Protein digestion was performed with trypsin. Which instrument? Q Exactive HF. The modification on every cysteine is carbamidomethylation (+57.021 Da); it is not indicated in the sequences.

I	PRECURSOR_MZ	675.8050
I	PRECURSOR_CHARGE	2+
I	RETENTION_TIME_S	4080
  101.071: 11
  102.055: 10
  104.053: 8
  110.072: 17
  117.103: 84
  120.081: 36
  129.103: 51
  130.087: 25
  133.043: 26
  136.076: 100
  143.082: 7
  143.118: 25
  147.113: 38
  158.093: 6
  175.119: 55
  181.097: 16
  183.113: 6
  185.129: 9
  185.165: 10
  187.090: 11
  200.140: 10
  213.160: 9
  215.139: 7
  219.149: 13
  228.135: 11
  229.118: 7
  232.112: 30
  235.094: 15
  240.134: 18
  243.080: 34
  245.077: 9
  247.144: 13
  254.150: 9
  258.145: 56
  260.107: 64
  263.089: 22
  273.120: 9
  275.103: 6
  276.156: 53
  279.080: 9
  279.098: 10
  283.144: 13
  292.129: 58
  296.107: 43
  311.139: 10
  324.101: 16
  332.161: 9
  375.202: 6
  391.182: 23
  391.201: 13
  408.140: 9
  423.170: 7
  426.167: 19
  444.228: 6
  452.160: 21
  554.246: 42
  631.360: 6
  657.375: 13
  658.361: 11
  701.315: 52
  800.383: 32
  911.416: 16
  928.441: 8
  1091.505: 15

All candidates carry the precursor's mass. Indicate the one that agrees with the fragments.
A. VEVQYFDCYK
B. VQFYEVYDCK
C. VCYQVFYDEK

Option: C; peptide: VCYQVFYDEK.

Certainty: very high
Assignments: imm. Q (101.071), imm. E (102.055), imm. F (120.081), y_1-18 (129.103), y_1-17 (130.087), imm. C(cam) (133.043), imm. Y (136.076), y_1 (147.113), int. QV-28 (200.140), int. VF-28 (219.149), int. QV (228.135), a_2 (232.112), int. DE (245.077), int. VF (247.144), y_2-18 (258.145), b_2 (260.107), y_2 (276.156), int. YD (279.098), int. FY-28 (283.144), int. YQ (292.129), int. CY-28 (296.107), int. FY (311.139), int. CY (324.101), int. QVF (375.202), y_3 (391.182), int. YQV (391.201), int. YDE (408.140), b_3 (423.170), int. FYD (426.167), int. CYQ (452.160), y_4 (554.246), y_5 (701.315), y_6 (800.383), y_7-17 (911.416), y_7 (928.441), y_8 (1091.505)